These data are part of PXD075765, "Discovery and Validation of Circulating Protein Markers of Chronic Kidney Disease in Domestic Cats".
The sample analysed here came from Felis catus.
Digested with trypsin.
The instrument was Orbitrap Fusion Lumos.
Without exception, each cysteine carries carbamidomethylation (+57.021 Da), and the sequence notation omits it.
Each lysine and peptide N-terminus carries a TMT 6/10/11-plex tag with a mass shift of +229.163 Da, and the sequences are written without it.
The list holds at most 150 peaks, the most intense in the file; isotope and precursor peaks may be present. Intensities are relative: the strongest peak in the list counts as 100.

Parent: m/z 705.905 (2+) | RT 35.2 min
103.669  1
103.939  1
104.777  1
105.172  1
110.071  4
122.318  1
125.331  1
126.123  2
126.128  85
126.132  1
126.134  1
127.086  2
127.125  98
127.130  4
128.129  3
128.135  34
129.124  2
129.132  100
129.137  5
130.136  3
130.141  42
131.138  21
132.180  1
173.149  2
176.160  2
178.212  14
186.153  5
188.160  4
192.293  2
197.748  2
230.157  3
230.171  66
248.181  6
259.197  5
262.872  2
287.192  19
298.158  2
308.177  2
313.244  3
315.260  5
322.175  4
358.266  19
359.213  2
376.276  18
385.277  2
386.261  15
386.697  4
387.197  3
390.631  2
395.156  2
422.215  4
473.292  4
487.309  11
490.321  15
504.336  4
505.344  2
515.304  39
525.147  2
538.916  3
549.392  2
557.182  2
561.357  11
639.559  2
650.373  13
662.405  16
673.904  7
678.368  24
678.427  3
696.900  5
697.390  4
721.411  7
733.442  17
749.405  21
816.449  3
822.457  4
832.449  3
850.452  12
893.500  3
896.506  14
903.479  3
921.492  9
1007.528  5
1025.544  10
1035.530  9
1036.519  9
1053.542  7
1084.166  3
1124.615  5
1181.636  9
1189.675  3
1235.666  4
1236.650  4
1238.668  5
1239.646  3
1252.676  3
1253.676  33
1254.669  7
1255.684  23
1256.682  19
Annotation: 376.28 (y1 +K); 490.32 (y2 +N); 561.36 (y3 +A); 662.41 (y4 +T); 733.44 (y5 +A); 896.51 (y6 +Y); 1025.54 (y7 +E); 1124.62 (y8 +V); 287.19 (b1 +G); 386.26 (b2 +V); 515.30 (b3 +E); 678.37 (b4 +Y); 749.41 (b5 +A); 850.45 (b6 +T); 921.49 (b7 +A); 1035.53 (b8 +N); 473.29 (y2-NH3); 832.45 (b6-H2O); 903.48 (b7-H2O); 259.20 (a1); 358.27 (a2); 487.31 (a3); 650.37 (a4); 721.41 (a5); 822.46 (a6); 893.50 (a7); 696.90 (precursor-H2O++); 697.39 (precursor-NH3++); 230.17 (tag ion); 126.12 (tag reporter); 126.13 (tag reporter); 126.13 (tag reporter); 126.13 (tag reporter); 127.13 (tag reporter); 127.13 (tag reporter); 128.13 (tag reporter); 128.14 (tag reporter); 129.13 (tag reporter); 129.14 (tag reporter); 130.14 (tag reporter); 130.14 (tag reporter); 131.14 (tag reporter)
ID: GVEYATANK
Est. probability: 99%
Bonds covered: 8 of 8
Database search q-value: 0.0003
Protein match: Thrombospondin 1 (THBS1, A0ABI7YQD1)
Location: 633-641
Stretches of unproven order: none